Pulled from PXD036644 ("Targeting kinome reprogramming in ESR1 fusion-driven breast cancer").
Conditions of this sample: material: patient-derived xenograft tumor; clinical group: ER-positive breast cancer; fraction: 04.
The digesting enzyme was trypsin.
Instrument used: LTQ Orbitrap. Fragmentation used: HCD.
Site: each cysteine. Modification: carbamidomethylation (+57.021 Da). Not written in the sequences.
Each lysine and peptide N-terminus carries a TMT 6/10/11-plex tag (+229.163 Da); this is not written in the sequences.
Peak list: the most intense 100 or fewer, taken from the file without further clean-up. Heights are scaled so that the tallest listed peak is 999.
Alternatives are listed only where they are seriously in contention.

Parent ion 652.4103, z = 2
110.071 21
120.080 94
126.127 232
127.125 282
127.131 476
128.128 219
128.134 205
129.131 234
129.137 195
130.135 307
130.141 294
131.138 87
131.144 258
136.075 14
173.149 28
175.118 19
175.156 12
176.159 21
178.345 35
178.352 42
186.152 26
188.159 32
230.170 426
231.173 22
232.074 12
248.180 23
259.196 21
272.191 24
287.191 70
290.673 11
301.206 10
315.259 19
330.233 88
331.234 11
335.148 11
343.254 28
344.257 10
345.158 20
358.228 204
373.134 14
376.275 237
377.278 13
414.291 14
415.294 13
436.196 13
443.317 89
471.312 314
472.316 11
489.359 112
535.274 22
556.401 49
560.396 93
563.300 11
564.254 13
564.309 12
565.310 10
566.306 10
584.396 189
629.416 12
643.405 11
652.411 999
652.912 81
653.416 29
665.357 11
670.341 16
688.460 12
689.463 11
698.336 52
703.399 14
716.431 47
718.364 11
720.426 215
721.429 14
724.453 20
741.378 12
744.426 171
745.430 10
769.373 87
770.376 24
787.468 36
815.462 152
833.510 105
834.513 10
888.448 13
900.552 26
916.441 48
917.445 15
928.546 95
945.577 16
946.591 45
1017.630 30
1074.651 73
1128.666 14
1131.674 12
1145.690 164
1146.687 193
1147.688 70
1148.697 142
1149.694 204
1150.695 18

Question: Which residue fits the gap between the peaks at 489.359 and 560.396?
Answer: The gap comes to 71.037. The residue that fits is alanine (A), residue mass 71.037.

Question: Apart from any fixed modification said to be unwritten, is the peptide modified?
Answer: No, none to report.

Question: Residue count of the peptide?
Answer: It has 8 residues.

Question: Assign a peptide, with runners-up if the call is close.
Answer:
  GALICALK | very high

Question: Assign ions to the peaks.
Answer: y1+ +K (376.275) | y2+ +L (489.359) | y3+ +A (560.396) | y4+ +C (720.426) | y5+ +I (833.510) | y6+ +L (946.591) | y7+ +A (1017.630) | b1+ +G (287.191) | b2+ +A (358.228) | b3+ +L (471.312) | b4+ +I (584.396) | b5+ +C (744.426) | b6+ +A (815.462) | b7+ +L (928.546) | y4-NH3+ (703.399) | a1+ (259.196) | a2+ (330.233) | a3+ (443.317) | a4+ (556.401) | a5+ (716.431) | a6+ (787.468) | a7+ (900.552) | prec-H2O++ (643.405) | prec++ (652.411) | internal-CA (232.074) | internal-ICA (345.158) | cleaved tag (230.170) | tag reporter (126.127) | tag reporter (127.125) | tag reporter (127.131) | tag reporter (128.128) | tag reporter (128.134) | tag reporter (129.131) | tag reporter (129.137) | tag reporter (130.135) | tag reporter (130.141) | tag reporter (131.138) | tag reporter (131.144) | cleaved tag isotope (231.173) | a2+ isotope (331.234) | y1+ isotope (377.278) | b3+ isotope (472.316) | prec++ isotope (652.912) | prec++ 2nd isotope (653.416) | y4+ isotope (721.429) | b5+ isotope (745.430) | y5+ isotope (834.513)

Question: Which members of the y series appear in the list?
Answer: y1, y2, y3, y4, y5, y6 and y7.